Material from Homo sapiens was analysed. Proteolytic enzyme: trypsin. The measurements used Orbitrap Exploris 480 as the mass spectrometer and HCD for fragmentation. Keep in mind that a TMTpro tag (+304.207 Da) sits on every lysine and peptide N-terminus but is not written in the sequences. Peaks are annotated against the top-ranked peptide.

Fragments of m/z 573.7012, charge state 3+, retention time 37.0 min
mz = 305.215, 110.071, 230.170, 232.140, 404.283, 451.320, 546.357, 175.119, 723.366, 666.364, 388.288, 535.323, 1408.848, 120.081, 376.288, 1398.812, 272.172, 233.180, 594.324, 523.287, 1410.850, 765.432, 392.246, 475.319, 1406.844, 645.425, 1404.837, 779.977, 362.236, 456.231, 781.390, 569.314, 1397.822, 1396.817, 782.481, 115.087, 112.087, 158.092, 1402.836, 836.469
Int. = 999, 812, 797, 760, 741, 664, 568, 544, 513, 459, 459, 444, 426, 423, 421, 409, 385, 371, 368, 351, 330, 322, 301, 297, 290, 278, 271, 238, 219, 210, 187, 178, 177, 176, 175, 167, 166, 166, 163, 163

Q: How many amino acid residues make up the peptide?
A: 7 residues.

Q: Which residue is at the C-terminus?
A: K (lysine).

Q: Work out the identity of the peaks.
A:
- 305.215: whole tag
- 404.283: b1
- 451.320: y1
- 666.364: b3
- 535.323: b2
- 376.288: a1
- 765.432: b4
- 836.469: b5

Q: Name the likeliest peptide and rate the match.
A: VMMVAKK
How sure: confident
Competing matches: none

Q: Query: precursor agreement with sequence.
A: m/z calculated: 573.6996. Resulting error: +2.9 ppm.